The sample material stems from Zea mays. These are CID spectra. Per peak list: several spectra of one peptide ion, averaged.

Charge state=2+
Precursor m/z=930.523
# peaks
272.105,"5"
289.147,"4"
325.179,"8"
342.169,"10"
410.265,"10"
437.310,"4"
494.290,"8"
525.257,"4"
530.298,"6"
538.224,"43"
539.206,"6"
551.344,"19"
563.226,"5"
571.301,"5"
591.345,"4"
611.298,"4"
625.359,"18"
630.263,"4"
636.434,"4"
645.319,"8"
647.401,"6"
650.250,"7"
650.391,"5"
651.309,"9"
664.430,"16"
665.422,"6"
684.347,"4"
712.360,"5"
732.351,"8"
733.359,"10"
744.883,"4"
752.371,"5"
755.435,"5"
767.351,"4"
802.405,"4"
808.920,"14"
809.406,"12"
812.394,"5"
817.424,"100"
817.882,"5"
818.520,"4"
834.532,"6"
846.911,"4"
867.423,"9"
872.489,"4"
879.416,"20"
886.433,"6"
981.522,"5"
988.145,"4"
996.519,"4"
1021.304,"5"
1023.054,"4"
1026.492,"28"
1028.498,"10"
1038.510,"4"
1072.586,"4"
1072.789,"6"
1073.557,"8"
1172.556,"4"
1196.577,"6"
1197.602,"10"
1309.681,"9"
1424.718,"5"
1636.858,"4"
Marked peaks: 530.30 y4; 645.32 y5; 732.35 y6; 879.42 y7; 1026.49 y8; 1196.58 y10; 1309.68 y11; 712.36 y12^2+; 817.42 y14^2+; 437.31 b4; 551.34 b5; 664.43 b6; 834.53 b8; 808.92 y14-NH3^2+; 647.40 b6-NH3; 636.43 a6; 325.18 int(PLN); 665.42 b6 iso1
Putative peptide: LLPLNLGLFFSDNQLR
Estimated confidence: 99%
Runners-up: none found
Mods: none; Chemical formula: C87H138N22O23; Intensity explained: 47%; Residues the ladder does not order: P3-L4, G7-L8, N13-R16